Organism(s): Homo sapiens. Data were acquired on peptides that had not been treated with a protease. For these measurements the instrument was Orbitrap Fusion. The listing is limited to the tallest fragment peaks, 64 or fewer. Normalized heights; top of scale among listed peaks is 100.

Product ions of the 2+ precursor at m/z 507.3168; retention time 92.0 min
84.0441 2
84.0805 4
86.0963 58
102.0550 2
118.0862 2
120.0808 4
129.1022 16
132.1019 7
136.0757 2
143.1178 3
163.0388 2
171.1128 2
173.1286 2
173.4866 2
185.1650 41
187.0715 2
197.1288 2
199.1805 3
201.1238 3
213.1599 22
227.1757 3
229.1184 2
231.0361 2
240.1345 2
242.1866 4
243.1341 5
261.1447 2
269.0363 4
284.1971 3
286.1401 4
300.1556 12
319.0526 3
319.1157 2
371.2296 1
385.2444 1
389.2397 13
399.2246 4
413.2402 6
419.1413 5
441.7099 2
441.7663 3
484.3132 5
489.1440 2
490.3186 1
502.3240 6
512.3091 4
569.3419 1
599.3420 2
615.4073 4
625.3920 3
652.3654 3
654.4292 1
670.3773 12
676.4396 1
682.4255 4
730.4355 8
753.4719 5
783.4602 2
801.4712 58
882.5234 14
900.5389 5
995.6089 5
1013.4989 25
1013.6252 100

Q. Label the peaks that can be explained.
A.
| m/z | ion |
|---|---|
| 1013.6252 | precursor |
| 86.0963 | Imm-L/I |
| 801.4712 | y7 |
| 185.1650 | a2 |
| 213.1599 | b2 |
| 882.5234 | b8 |
| 389.2397 | y3 |
| 300.1556 | int ADL |
| 730.4355 | y6 |
| 132.1019 | y1 |
| 413.2402 | int ADLL |
| 502.3240 | y4 |
| 243.1341 | y2-H2O |
| 484.3132 | y4-H2O |
| 900.5389 | y8 |
| 512.3091 | b5 |
| 242.1866 | int LK |
| 84.0805 | Imm-K-NH3 |
| 615.4073 | y5 |
| 286.1401 | int VAD |
| 399.2246 | b4 |
| 284.1971 | b3 |
| 227.1757 | int LL |
| 441.7663 | b8++ |
| 143.1178 | int VA-CO |
| 625.3920 | b6 |
| 199.1805 | int LL-CO |
| 201.1238 | int DL-CO |
| 84.0441 | Imm-E-H2O |
| 171.1128 | int VA |
| 229.1184 | int DL |
| 783.4602 | y7-H2O |
| 261.1447 | y2 |
| 102.0550 | Imm-E |
| 187.0715 | int AD |
| 371.2296 | y3-H2O |

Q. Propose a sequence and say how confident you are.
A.
1. LVADLLKEL (very strong)

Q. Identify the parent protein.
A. CLIP-associating protein 1 (CLASP1, Q7Z460), residues 1303 to 1311.

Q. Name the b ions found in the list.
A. b2, b3, b4, b5, b6 and b8.